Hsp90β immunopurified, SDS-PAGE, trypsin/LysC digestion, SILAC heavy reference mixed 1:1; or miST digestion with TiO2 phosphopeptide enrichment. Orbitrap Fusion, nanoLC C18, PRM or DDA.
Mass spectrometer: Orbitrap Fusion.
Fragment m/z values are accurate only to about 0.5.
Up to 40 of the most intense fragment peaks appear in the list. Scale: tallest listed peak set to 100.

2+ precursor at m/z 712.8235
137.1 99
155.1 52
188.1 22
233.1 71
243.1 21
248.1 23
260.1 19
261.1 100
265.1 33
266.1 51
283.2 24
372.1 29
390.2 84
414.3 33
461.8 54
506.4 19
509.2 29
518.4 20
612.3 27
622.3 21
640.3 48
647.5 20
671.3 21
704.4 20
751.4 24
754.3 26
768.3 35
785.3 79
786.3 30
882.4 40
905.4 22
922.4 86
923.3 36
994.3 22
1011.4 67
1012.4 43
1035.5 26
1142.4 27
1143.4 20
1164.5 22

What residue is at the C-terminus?
The residue is lysine (K).

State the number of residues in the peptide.
Number of residues: 11.

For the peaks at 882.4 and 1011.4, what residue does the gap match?
The match is glutamate (E): gap 129.0, residue mass 129.0.

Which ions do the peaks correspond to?
155.1 y1 | 283.2 y2 | 414.3 y3 | 671.3 y5 | 785.3 y6 | 922.4 y7 | 461.8 y7²⁺ | 1035.5 y8 | 518.4 y8²⁺ | 1164.5 y9 | 647.5 y10²⁺ | 261.1 b2 | 390.2 b3 | 640.3 b5 | 754.3 b6 | 882.4 b7 | 1011.4 b8 | 506.4 b8²⁺ | 1142.4 b9 | 137.1 y1-H2O | 265.1 y2-H2O | 266.1 y2-NH3 | 768.3 y6-NH3 | 905.4 y7-NH3 | 509.2 y8-H2O²⁺ | 243.1 b2-H2O | 372.1 b3-H2O | 622.3 b5-H2O | 994.3 b8-NH3 | 233.1 a2 | 612.3 a5 | 786.3 y6 13C | 923.3 y7 13C | 1012.4 b8 13C | 1143.4 b9 13C

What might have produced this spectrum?
MEELHNQEMQK(+8) - firm